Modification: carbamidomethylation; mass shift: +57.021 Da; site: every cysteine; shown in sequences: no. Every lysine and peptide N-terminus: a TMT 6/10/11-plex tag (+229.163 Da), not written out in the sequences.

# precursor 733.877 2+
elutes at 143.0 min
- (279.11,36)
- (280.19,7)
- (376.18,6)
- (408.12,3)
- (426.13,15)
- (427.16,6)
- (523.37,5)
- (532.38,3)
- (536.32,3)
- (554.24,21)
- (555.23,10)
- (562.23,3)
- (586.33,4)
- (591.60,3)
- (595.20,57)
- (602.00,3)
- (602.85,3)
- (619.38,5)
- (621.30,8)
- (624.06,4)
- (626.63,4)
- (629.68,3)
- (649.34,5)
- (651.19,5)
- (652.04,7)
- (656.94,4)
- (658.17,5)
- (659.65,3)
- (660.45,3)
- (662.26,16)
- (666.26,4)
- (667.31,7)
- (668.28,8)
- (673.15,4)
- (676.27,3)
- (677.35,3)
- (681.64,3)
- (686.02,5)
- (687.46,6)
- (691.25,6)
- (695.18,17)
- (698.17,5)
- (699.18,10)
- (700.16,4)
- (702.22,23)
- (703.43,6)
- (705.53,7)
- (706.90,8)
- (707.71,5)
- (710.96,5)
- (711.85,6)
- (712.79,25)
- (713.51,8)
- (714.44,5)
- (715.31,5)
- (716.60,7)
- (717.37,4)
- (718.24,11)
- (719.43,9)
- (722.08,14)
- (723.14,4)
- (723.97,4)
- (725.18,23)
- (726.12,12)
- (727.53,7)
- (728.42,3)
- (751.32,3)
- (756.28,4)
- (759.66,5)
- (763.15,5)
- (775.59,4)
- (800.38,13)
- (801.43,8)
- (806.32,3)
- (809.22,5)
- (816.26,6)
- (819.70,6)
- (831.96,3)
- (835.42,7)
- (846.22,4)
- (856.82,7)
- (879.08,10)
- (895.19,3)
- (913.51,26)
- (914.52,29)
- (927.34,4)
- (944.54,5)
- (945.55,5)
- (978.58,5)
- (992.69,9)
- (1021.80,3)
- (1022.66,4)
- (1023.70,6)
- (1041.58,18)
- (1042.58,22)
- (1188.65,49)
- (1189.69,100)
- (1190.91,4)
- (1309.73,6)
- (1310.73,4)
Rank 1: NTQNLLQM[+15.9949]PY (tentative) or NTQNLIQM[+15.9949]PY (tentative)
The sequence fits with Ile and with Leu.
Observed mass: 1465.739 Da
Marked peaks for the first candidate:
mz,ion
279.11,y2
408.12,y3-H2O
426.13,y3
554.24,y4
667.31,y5
687.46,b4
725.18,parent-H2O++
800.38,b5
801.43,b5 M+1
913.51,b6
1041.58,b7
1188.65,b8

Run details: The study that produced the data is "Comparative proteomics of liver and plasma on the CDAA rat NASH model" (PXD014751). The sample under study is from Rattus norvegicus. Sample conditions: strain: Han Wistar (RjHan:WI); time: 12 weeks on diet; diet: CDAA and CSAA animals mixed in one TMT plex. Digestion: trypsin. Note that the data were acquired on Orbitrap Fusion Lumos with CID fragmentation. Fragment m/z values are accurate only to about 0.5.